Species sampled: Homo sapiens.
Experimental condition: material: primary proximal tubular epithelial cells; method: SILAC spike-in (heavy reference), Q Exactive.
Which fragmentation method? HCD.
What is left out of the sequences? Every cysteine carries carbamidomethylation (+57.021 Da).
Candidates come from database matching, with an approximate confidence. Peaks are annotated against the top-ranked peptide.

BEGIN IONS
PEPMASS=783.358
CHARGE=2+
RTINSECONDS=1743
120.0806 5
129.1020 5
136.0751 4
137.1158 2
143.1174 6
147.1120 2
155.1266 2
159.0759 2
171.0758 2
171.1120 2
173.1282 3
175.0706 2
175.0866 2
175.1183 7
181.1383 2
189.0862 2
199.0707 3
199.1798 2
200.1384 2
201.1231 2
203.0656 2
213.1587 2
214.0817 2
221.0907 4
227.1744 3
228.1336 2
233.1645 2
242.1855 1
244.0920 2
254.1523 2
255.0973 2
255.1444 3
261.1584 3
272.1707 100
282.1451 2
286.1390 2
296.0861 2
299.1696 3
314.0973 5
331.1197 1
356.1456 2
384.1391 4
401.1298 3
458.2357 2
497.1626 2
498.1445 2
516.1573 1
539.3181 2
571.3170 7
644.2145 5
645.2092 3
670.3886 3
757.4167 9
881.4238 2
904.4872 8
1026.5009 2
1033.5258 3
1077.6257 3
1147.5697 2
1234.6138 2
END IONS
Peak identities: 175.1183 y(1) +R, 272.1707 y(2) +P, 458.2357 y(4) +AD, 571.3170 y(5) +I, 670.3886 y(6) +V, 757.4167 y(7) +S, 904.4872 y(8) +F, 1033.5258 y(9) +E, 1147.5697 y(10) +N, 255.1444 y(2)-NH3, 199.0707 b(2)-H2O, 314.0973 b(3)-H2O, 401.1298 b(4)-H2O, 516.1573 b(5)-NH3, 644.2145 b(6)-H2O, 189.0862 a(2), 175.0706 SD-CO internal, 203.0656 SD internal, 213.1587 VI internal, 244.0920 NE internal, 120.0806 imm(F)
Suggested sequence: ESDSNEFSVIADPR
Confidence: 0.99
Elemental formula: C65H100N18O27; Calculated monoisotopic mass: 1564.7005 Da; Protein: Endoplasmin (HSP90B1, P14625); Protein positions: 224-237; Species: Homo sapiens; Residues whose order the peaks leave open: E1-S4, A11-D12